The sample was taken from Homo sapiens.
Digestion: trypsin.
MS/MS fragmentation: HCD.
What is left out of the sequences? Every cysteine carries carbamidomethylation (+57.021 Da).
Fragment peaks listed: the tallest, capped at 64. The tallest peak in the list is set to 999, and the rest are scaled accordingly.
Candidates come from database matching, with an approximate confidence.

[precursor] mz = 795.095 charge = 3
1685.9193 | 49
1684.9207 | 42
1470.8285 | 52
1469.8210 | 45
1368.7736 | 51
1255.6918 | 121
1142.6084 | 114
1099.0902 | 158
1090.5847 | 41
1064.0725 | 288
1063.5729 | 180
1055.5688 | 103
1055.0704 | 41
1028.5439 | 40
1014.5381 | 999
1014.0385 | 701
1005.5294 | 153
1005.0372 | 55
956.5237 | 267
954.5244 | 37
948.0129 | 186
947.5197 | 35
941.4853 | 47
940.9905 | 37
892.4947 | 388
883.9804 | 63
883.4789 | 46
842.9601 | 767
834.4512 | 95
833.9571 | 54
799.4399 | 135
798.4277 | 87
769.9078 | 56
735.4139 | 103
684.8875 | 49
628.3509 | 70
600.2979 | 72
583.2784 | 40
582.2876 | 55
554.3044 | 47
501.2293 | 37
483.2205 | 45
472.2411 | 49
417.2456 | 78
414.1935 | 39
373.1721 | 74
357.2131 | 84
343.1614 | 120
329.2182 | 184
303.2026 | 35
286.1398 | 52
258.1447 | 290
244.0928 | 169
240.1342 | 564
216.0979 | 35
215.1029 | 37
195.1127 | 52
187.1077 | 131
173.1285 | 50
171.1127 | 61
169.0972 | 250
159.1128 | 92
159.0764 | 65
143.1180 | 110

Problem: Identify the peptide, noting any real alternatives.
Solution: {"VSAVDQVSQTISLTRPFHNGVK": "99%"}

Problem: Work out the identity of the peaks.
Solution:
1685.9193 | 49 y15+ iso1
1684.9207 | 42 y15+
1470.8285 | 52 y13+ iso1
1469.8210 | 45 y13+
1368.7736 | 51 y12+
1255.6918 | 121 y11+
1142.6084 | 114 y21++
1099.0902 | 158 y20++
1090.5847 | 41 y20-NH3++
1064.0725 | 288 y19++ iso1
1063.5729 | 180 y19++
1055.5688 | 103 y9+
1055.0704 | 41 n/a
1028.5439 | 40 n/a
1014.5381 | 999 y18++ iso1
1014.0385 | 701 y18++
1005.5294 | 153 y18-NH3++
1005.0372 | 55 y18-H2O++
956.5237 | 267 y17++
954.5244 | 37 y8+
948.0129 | 186 y17-NH3++
947.5197 | 35 y17-H2O++
941.4853 | 47 n/a
940.9905 | 37 n/a
892.4947 | 388 y16++
883.9804 | 63 y16-NH3++
883.4789 | 46 n/a
842.9601 | 767 y15++
834.4512 | 95 y15-NH3++
833.9571 | 54 y15-H2O++
799.4399 | 135 y14++
798.4277 | 87 y7+
769.9078 | 56 n/a
735.4139 | 103 y13++
684.8875 | 49 y12++
628.3509 | 70 y11++
600.2979 | 72 b6+
583.2784 | 40 n/a
582.2876 | 55 b6-H2O+
554.3044 | 47 y5+
501.2293 | 37 n/a
483.2205 | 45 n/a
472.2411 | 49 b5+
417.2456 | 78 y4+
414.1935 | 39 n/a
373.1721 | 74 int(SAVD)
357.2131 | 84 b4+
343.1614 | 120 int(VDQ)
329.2182 | 184 a4+
303.2026 | 35 y3+
286.1398 | 52 int(AVD)
258.1447 | 290 b3+
244.0928 | 169 int(DQ)
240.1342 | 564 b3-H2O+
216.0979 | 35 int(SQ)
215.1029 | 37 int(VD)
195.1127 | 52 n/a
187.1077 | 131 b2+
173.1285 | 50 n/a
171.1127 | 61 int(AV)
169.0972 | 250 b2-H2O+
159.1128 | 92 a2+
159.0764 | 65 int(SA)
143.1180 | 110 int(AV-CO)

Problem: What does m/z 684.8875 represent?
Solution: The annotation at m/z 684.8875 is y12++, which stands for the last 12 residues (ISLTRPFHNGVK), charge 2+.

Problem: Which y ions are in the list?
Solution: y3, y4, y5, y7, y8, y9, y11, y12, y13, y14, y15, y16, y17, y18, y19, y20 and y21.

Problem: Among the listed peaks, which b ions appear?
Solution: b2, b3, b4, b5 and b6.